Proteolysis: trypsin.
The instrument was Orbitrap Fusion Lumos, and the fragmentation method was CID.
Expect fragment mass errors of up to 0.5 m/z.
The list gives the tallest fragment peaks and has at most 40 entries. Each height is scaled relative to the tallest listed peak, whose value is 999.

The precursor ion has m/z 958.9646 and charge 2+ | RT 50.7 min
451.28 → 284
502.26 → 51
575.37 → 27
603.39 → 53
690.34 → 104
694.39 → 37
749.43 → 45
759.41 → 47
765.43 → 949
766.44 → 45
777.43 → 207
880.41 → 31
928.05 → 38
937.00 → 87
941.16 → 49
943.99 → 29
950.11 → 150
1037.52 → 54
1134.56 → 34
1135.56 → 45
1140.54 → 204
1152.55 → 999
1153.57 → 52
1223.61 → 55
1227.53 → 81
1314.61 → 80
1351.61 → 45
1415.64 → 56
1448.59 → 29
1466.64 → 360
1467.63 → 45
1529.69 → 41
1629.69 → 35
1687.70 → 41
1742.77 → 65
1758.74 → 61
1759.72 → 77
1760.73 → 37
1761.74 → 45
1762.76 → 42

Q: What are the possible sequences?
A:
* (tmt)-GTNTSSPYDAGADYLR | almost certain

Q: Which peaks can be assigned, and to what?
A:
1152.55: b9
765.43: y7
1466.64: b13
451.28: y3
777.43: b6
1140.54: y10
950.11: parent-H2O++
690.34: b5
1227.53: y11
1314.61: y12
1742.77: b15
1415.64: y13
1223.61: b10
1037.52: b8
603.39: b4
1153.57: b9 M+1
502.26: b3
759.41: b6-H2O
766.44: y7 M+1
1467.63: b13 M+1
1351.61: b12
749.43: a6
1135.56: b9-NH3
1529.69: y14
694.39: y6
1629.69: b14
1134.56: b9-H2O
880.41: y8
1448.59: b13-H2O
575.37: a4

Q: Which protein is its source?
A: Zinc finger protein 280C (ZNF280C, Q8ND82), residues 222 to 237.

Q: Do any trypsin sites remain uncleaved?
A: The peptide contains none.

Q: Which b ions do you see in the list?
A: b3, b4, b5, b6, b8, b9, b10, b12, b13, b14 and b15.